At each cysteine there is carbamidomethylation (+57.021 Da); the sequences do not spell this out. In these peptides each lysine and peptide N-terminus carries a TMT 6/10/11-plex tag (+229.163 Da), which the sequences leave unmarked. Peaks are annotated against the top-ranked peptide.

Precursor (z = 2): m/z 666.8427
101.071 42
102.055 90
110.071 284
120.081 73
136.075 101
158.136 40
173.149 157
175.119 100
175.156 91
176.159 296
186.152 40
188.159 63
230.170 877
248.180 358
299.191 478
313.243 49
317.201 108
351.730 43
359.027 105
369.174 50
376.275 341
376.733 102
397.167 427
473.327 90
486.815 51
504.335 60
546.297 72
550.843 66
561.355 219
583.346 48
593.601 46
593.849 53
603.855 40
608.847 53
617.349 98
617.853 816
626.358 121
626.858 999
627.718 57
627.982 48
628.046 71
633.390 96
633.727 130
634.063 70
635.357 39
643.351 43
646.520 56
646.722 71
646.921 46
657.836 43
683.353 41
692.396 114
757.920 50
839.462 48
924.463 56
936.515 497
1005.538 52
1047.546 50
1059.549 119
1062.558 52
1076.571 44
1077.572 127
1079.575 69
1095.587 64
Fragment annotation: 376.275 -> y1; 504.335 -> y2; 561.355 -> y3; 692.396 -> y4; 839.462 -> y5; 936.515 -> y6; 397.167 -> b1; 369.174 -> a1; 617.853 -> precursor-H3PO4++; 657.836 -> precursor-H2O++; 101.071 -> imm(Q); 120.081 -> imm(F); 230.170 -> intact tag
Top candidate: S[Phospho]PFMGQK (confident)
Modified residues: phosphorylation on S1
Monoisotopic mass: 1331.6715 Da
Explained intensity: 39%
Backbone bonds with an ion: 6 of 6
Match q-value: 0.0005
From protein: RNA-binding motif protein 39b (rbm39b, Q58ER0)
Protein positions: 97-103
Protein's organism: Danio rerio
Precursor neutral mass: 1331.671 Da
Residues the ladder does not order: none

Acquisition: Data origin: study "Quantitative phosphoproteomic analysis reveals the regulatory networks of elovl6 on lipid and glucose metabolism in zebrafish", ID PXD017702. Taxon: Danio rerio. The sample: material: liver; extract: IMAC phosphopeptide enrichment; tmt mix: wild type and elovl6 knockout livers. The proteins had been digested by trypsin. Instrument: Q Exactive Plus, HCD.